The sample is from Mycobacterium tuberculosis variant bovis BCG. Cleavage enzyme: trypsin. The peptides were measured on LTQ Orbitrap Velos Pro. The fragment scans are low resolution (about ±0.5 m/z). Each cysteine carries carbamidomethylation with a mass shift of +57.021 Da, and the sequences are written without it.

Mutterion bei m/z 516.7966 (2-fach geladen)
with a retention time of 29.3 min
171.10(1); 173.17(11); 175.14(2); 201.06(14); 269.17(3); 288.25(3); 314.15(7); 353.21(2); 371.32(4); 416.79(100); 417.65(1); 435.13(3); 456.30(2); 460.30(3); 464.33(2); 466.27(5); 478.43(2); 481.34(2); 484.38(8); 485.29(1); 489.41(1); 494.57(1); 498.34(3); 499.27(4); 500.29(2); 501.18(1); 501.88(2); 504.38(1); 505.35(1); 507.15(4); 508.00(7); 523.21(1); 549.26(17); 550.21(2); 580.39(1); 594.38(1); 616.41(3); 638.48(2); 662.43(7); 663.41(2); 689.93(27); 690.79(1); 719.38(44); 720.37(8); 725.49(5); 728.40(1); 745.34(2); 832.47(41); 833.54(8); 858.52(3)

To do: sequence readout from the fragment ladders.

Neutral precursor mass: 1031.579 Da, from m/z 516.7966 at charge 2+.

y ladder from the C-terminus, baseline water + proton = 19.018:
y2 288.25: +269.23 = perhaps L/I + R (order unknown)
y3 435.13: +146.88 = tentatively F, or M(+15.99)
y4 549.26: +114.13 = N
y5 662.43: +113.17 = L/I
y6 719.38: +56.95 = G
y7 832.47: +113.09 = L/I
From the last y ion up to MH+: 200.12 = perhaps A + E, or L/I + S, or T + V (order unknown)

b series | from N-terminus | start H+ (1.007):
b2 201.06: +200.05 = perhaps A + E, or L/I + S, or T + V (order unknown)
b3 314.15: +113.09 = L/I
b4 371.32: +57.17 = G
b5 484.38: +113.06 = L/I
b 858.52: +374.14 = a gap, left open
From the end of the b ladder to the whole peptide (MH+, less water): 156.06 = R

Between the cleavages of b 858.52 and y 288.25, by the precursor mass: 113.18 = L/I

What the steps support is {200.05}LGLN{146.88}LR; they leave the rest open. L is written for L/I.

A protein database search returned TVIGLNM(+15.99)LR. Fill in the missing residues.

TV weighs 200.116, for the gap of 200.05.
M(+15.99) weighs 147.035, for the gap of 146.88.
Peptide mass: 1031.580 Da (calculated).

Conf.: 0.99
Explained peaks:
y2: 288.25
y3: 435.13
y4: 549.26
y5: 662.43
y6: 719.38
y7: 832.47
y7^2: 416.79
b2: 201.06
b3: 314.15
b4: 371.32
b5: 484.38
b8: 858.52
a2: 173.17
a5: 456.30
precursor-18^2: 508.00
b5 13C: 485.29
y4 13C: 550.21
y5 13C: 663.41
y6 13C: 720.37
y7 13C: 833.54